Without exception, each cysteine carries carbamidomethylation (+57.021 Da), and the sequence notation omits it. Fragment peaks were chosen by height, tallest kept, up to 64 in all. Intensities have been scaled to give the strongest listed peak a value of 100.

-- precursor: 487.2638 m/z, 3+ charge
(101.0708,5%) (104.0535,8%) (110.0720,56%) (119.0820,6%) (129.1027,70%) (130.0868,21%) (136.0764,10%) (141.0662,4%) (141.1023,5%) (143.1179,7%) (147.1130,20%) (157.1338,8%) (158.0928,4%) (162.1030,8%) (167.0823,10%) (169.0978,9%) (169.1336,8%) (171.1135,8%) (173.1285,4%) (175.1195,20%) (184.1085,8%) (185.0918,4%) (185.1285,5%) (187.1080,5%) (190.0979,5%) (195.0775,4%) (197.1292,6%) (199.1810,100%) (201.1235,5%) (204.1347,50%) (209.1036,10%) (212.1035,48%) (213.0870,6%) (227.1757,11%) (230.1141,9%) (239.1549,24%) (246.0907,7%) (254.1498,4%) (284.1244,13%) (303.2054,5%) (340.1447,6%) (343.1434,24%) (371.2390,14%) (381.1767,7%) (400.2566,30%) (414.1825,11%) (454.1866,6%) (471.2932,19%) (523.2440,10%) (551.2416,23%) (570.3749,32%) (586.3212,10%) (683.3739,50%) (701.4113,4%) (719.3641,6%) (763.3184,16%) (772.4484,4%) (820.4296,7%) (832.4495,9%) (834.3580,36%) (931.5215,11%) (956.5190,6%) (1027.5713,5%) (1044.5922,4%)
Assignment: LIPNMAHPDAPVGK
Reliability: secure
Runners-up: none found
Theoretical neutral mass: 1458.7653 Da; Precursor mass error: +2.9 ppm; Matched intensity: 69%; Bonds covered: 9 of 13; Protein: Serine--tRNA ligase (serS, A0A0B7GRK3); Residues: 105-118; Measured neutral mass: 1458.770 Da; Order not fixed by the main ion series: P3-A6
Marked peaks: 199.1810 a2; 129.1027 y1-H2O; 110.0720 immonium H; 204.1347 y2; 683.3739 y7; 212.1035 int(PN); 400.2566 y4; 343.1434 int(PNM); 551.2416 int(PNMAH); 130.0868 y1-NH3; 147.1130 y1; 471.2932 y5; 284.1244 int(PDA); 227.1757 b2; 414.1825 int(PNMA); 209.1036 int(AH); 586.3212 y6; 169.0978 int(AP); 169.1336 int(PV-CO); 104.0535 immonium M; 184.1085 int(PN-CO); 246.0907 int(NM); 381.1767 int(PDAP); 820.4296 y8; 213.0870 int(PD); 340.1447 int(MAH); 197.1292 int(PV); 454.1866 int(NMAH); 141.1023 int(AP-CO); 187.1080 y2-NH3; 303.2054 y3; 254.1498 int(PVG); 185.0918 int(PD-CO)

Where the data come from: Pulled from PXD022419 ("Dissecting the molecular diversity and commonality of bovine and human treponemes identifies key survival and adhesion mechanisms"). Sample conditions: material: cell pellet. The sample was digested using trypsin. Data acquired on Q Exactive.